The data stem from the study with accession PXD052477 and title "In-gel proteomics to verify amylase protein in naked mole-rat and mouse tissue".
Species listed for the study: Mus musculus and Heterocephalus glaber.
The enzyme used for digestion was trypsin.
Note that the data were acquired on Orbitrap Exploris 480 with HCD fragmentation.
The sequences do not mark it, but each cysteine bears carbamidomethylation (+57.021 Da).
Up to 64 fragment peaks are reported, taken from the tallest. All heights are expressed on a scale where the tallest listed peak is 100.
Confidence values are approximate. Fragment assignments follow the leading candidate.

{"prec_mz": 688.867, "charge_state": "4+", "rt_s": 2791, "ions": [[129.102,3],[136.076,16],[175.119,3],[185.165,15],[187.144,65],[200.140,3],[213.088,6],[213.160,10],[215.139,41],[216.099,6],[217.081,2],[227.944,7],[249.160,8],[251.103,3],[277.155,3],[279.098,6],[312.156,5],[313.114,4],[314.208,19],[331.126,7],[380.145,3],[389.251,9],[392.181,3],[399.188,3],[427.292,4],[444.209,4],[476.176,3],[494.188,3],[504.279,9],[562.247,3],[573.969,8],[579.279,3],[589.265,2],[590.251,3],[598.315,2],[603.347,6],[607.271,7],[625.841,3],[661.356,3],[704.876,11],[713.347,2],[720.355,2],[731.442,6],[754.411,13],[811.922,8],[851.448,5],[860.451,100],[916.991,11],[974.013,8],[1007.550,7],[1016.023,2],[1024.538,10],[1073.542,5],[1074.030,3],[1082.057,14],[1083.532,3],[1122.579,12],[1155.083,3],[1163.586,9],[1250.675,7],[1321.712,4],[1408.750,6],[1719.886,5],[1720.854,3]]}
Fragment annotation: y(1)+ +R 175.119, y(3)+ +LT 389.251, y(4)+ +D 504.279, y(5)+ +V 603.347, y(6)+ +K 731.442, y(8)+ +FE 1007.550, y(9)+ +D 1122.579, y(10)+ +K 1250.675, y(10)++ 625.841, y(11)+ +A 1321.712, y(11)++ 661.356, y(12)+ +S 1408.750, y(12)++ 704.876, y(13)++ +V 754.411, y(14)++ +D 811.922, y(15)+ +P 1719.886, y(15)++ 860.451, y(15)+++ 573.969, y(16)++ +L 916.991, y(17)++ +N 974.013, y(18)++ +T 1024.538, y(19)++ +D 1082.057, y(20)++ +Y 1163.586, b(2)+ +TI 215.139, b(3)+ +V 314.208, b(4)+ +L 427.292, y(15)-H2O++ 851.448, y(18)-NH3++ 1016.023, y(19)-NH3++ 1073.542, a(2)+ 187.144, IV-CO internal 185.165, AK internal 200.140, PD internal 213.088, IV internal 213.160, TN internal 216.099, DT internal 217.081, LY-CO internal 249.160, YD-CO internal 251.103, LY internal 277.155, YD internal 279.098, PDV internal 312.156, DTN-H2O internal 313.114, DTN internal 331.126, YDT internal 380.145, LYD internal 392.181, PDVS internal 399.188, DTNL internal 444.209, YDTN internal 494.188, imm Y 136.076
Match: TIVLYDTNLPDVSAKDFEKVDLTR
Conf.: confident, 99%
Modifications: none | Elemental formula: C123H198N30O41 | Monoisotopic mass: 2751.4331 Da | Intensity explained: 91% | Cleavages seen: 20 of 23 | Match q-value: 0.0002 | Protein: Ketohexokinase isoform X1 (Khk, A0AAX6SLF3) | Location: 154-177 | Order not shown by the fragments: T1-I2, F17-E18, L22-T23